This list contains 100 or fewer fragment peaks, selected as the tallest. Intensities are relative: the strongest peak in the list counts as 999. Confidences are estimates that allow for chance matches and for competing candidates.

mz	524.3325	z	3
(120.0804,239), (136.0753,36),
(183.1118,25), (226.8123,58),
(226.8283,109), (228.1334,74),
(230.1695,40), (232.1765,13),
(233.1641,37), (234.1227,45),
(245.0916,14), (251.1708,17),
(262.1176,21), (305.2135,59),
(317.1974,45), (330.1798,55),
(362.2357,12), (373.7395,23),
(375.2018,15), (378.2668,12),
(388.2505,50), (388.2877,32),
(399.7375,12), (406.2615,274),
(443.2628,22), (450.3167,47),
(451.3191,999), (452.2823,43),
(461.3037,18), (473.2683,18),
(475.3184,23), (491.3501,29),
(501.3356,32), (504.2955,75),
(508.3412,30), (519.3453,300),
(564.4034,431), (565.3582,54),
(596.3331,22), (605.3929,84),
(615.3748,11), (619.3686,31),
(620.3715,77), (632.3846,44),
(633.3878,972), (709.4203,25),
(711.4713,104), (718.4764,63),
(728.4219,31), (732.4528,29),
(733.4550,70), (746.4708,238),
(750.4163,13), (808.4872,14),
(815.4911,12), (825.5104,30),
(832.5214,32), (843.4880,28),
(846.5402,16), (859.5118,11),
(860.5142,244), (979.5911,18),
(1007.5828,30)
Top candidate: [TMTpro]-TLNLNFIK[TMTpro] 0.99
Monoisotopic mass: 1569.9740 Da; Precursor error: +1.1 ppm; Cleavages seen: 7 of 7; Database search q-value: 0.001; Measured neutral mass: 1569.976 Da
Fragment assignments: 120.08 imm F | 228.13 LN internal | 234.12 NF-CO internal | 262.12 NF internal | 305.21 tag ion | 375.20 LNF internal | 378.27 a1 | 406.26 b1 | 451.32 y1 | 491.35 a2 | 501.34 b2-H2O | 519.35 b2 | 564.40 y2 | 605.39 a3 | 615.37 b3-H2O | 633.39 b3 | 711.47 y3 | 718.48 a4 | 746.47 b4 | 808.49 y4-NH3 | 825.51 y4 | 832.52 a5 | 843.49 b5-NH3 | 860.51 b5 | 979.59 a6 | 1007.58 b6
Another precursor seems to contribute: [TMTpro]-FPAIIYGGK[TMTpro], charge 3, m/z 525.32; its peaks: 508.34 y2 | 565.36 y3 | 620.37 b3 | 728.42 y4 | 733.46 b4 | 846.54 b5

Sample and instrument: The peptides come from proteins digested with trypsin. Measurements were performed with Orbitrap Fusion Lumos as the instrument.